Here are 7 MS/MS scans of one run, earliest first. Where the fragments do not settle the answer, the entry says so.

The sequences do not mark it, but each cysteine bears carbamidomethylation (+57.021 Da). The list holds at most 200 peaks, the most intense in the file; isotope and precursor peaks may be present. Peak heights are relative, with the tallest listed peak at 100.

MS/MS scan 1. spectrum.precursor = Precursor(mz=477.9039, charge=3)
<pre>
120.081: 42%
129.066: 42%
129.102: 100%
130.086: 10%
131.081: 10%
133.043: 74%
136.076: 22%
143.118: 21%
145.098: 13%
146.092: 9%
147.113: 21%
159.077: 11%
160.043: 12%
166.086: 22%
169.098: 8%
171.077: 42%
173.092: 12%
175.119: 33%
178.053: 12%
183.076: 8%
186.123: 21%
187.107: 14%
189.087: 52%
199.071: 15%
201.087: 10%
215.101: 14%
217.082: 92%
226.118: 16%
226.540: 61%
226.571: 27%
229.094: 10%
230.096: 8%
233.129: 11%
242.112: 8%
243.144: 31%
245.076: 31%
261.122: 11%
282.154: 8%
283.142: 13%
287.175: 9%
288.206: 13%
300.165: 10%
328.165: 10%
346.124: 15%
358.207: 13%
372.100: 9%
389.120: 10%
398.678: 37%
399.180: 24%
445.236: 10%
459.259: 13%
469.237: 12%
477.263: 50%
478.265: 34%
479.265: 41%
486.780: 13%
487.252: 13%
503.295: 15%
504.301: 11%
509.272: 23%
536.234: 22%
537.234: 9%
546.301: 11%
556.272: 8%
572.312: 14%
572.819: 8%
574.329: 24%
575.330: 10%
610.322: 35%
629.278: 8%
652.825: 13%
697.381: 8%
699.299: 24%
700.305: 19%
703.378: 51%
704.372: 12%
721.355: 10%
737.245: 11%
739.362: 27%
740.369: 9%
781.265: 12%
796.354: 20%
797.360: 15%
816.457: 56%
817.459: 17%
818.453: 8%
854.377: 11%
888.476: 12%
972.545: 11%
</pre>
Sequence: none found

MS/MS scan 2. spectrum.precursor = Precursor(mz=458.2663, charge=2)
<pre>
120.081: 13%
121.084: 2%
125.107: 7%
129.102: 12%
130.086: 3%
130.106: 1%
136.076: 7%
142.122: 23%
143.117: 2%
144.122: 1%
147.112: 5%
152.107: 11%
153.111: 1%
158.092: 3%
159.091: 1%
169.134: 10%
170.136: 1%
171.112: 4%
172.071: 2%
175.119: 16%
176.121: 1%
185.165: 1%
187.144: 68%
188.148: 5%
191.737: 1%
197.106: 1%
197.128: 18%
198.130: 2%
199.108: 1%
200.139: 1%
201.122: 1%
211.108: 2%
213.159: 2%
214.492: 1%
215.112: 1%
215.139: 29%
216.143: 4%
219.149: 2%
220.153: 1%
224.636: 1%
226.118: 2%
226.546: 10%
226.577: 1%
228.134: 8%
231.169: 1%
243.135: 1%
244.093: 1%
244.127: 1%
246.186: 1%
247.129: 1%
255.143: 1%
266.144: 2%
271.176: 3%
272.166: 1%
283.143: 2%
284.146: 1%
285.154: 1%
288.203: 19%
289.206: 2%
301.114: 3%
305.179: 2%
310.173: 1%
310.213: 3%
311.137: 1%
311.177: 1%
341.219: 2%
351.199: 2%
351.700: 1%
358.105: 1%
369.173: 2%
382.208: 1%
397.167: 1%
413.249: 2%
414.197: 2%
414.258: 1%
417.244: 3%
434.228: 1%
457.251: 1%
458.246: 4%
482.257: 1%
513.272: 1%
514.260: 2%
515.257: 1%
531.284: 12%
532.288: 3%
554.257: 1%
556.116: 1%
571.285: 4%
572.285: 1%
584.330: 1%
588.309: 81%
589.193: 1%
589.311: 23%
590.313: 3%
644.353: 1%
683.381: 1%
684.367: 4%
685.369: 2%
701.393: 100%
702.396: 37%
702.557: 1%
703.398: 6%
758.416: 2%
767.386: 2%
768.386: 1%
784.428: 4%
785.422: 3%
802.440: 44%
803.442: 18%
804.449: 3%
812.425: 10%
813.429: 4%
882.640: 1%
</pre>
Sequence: ITGINEIR
How sure: tentative
Also possible: ITIGNEIR, tentative
Labelled peaks (best match):
  143.117 internal GI-CO
  158.092 y1-NH3
  171.112 internal GI
  175.119 y1
  176.121 y1 isotope
  187.144 a2
  188.148 a2 isotope
  197.128 b2-H2O
  198.130 b2-H2O isotope
  200.139 internal IN-CO
  215.139 b2
  216.143 b2 isotope
  228.134 internal IN
  243.135 internal EI
  244.093 internal NE
  266.144 y4++
  271.176 y2-NH3
  285.154 internal GIN
  288.203 y2
  289.206 y2 isotope
  351.199 y6++
  351.700 y6++ isotope
  414.197 internal GINE
  417.244 y3
  482.257 b5-NH3
  513.272 y4-H2O
  514.260 y4-NH3
  531.284 y4
  532.288 y4 isotope
  683.381 y6-H2O
  684.367 y6-NH3
  685.369 y6-NH3 isotope
  701.393 y6
  702.396 y6 isotope
  703.398 y6 2nd isotope
  784.428 y7-H2O
  802.440 y7
  803.442 y7 isotope
  804.449 y7 2nd isotope

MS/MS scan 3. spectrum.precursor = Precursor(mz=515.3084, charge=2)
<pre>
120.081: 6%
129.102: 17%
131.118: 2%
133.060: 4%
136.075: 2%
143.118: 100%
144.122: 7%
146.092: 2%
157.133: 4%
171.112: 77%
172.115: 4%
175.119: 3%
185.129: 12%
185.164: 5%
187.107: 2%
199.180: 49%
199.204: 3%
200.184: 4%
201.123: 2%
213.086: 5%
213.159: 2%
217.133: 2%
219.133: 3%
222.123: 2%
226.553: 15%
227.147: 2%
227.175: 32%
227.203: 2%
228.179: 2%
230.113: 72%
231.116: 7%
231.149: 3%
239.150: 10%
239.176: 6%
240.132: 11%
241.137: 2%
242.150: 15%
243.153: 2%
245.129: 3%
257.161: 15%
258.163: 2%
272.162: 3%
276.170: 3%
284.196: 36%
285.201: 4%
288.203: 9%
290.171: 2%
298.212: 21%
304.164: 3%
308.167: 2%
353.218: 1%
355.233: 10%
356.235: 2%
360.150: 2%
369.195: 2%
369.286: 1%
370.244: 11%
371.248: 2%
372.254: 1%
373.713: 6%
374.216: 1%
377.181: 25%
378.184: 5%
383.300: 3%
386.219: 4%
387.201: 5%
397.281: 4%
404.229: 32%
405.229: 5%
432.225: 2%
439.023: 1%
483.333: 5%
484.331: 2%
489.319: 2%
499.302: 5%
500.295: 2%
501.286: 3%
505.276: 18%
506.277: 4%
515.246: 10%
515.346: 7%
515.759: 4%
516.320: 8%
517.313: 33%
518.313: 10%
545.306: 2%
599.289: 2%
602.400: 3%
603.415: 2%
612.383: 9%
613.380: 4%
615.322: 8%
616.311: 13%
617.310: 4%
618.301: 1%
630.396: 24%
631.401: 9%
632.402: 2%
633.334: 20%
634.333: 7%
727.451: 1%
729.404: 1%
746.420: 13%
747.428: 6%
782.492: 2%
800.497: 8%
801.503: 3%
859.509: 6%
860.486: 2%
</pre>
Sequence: unknown

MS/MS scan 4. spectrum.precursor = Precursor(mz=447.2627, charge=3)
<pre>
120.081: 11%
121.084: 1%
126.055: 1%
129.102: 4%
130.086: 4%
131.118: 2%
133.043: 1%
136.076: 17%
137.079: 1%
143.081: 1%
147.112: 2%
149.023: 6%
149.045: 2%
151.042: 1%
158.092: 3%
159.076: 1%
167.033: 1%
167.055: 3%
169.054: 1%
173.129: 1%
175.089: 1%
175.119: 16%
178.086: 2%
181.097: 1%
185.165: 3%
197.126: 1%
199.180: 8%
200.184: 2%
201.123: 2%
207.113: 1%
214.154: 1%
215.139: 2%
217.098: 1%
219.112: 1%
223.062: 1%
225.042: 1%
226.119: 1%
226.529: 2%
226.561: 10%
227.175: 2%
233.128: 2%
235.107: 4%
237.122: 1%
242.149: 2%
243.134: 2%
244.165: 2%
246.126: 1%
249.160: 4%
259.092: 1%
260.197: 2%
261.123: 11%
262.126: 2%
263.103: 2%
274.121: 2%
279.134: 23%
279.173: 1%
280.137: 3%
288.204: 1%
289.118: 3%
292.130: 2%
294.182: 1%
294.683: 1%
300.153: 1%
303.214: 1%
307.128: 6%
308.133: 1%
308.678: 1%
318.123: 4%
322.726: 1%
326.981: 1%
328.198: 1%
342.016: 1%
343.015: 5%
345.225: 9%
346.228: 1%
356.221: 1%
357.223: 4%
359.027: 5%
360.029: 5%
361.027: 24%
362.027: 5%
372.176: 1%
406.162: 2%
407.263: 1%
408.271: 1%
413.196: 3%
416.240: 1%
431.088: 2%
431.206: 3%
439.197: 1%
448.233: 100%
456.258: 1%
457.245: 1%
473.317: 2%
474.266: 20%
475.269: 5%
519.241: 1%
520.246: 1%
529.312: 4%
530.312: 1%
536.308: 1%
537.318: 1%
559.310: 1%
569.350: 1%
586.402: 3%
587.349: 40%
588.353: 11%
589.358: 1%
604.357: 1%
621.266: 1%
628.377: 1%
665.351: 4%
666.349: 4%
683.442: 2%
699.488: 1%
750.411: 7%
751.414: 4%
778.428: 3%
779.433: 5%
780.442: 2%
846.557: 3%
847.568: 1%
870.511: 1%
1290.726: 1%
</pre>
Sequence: TTYQFLLGIRK
How sure: good
Also possible: none found
Modified residues: none | Molecular formula: C63H102N16O16 | Precursor error: +0.2 ppm | Explained intensity: 10%
Labelled peaks:
  120.081 imm F
  121.084 imm F isotope
  129.102 y1-H2O
  130.086 y1-NH3
  136.076 imm Y
  137.079 imm Y isotope
  147.112 y1
  303.214 y2
  473.317 y4
  569.350 y9++
  586.402 y5
  699.488 y6
  846.557 y7

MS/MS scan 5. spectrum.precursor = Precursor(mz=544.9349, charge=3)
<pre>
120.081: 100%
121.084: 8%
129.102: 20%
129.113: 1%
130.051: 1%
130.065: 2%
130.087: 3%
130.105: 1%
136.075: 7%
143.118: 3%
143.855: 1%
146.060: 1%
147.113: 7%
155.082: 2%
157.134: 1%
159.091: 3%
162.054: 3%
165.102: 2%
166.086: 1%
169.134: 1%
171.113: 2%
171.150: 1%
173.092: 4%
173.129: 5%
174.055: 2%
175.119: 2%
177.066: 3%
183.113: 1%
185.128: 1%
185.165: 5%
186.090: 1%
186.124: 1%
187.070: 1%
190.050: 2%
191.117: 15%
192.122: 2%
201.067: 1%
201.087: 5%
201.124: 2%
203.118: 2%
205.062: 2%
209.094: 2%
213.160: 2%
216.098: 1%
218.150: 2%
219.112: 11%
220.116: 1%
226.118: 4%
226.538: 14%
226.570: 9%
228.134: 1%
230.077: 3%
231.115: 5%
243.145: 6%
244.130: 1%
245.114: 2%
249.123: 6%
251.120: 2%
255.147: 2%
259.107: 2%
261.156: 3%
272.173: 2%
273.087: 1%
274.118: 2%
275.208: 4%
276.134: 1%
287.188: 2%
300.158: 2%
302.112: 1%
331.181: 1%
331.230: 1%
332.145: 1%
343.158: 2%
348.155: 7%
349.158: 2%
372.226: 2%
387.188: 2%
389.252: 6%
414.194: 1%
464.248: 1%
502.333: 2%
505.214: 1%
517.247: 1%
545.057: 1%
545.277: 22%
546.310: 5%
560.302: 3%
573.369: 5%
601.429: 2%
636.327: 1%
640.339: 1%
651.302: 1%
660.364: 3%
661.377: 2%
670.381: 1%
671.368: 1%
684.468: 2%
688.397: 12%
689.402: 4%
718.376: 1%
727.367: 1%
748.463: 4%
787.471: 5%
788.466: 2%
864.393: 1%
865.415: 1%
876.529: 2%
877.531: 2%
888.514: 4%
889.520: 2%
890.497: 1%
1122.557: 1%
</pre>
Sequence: unknown

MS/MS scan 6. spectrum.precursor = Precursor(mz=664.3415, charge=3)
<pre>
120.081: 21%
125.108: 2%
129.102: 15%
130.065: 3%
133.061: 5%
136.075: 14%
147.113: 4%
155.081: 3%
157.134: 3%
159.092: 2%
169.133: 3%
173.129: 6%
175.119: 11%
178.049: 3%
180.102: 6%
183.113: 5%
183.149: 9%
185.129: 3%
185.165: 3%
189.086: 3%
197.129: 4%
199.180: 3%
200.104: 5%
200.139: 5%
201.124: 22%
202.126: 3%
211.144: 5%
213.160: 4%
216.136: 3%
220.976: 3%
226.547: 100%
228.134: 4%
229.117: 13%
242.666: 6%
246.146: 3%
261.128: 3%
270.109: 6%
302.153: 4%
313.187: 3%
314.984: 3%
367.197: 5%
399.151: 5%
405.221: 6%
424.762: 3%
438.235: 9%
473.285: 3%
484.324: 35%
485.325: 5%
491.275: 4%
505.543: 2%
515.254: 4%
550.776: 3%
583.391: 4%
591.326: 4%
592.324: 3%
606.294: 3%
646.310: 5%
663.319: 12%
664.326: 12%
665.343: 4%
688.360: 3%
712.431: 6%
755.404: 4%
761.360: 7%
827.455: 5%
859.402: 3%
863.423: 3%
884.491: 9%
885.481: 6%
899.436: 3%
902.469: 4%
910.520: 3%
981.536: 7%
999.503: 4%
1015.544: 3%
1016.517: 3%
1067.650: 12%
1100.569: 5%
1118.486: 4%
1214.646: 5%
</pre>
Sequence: none found

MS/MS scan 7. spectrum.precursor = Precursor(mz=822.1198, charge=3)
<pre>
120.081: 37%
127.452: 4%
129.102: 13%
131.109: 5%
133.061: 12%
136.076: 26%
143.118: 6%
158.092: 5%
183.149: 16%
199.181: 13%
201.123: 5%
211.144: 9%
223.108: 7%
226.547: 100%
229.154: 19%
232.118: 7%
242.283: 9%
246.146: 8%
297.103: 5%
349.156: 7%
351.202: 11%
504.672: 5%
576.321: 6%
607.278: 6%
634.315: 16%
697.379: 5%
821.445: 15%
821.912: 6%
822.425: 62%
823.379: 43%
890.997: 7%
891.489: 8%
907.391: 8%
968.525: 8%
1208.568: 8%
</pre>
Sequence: none found

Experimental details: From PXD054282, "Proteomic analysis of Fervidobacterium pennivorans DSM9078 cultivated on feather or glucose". The sample was sourced from Fervidobacterium pennivorans DSM 9078. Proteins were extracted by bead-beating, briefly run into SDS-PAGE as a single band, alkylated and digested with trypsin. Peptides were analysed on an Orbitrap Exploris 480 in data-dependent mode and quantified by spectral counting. Experimental condition: strain: DSM 9078; genome: CP003260. Proteins were digested with trypsin. MS instrument: Orbitrap Exploris 480.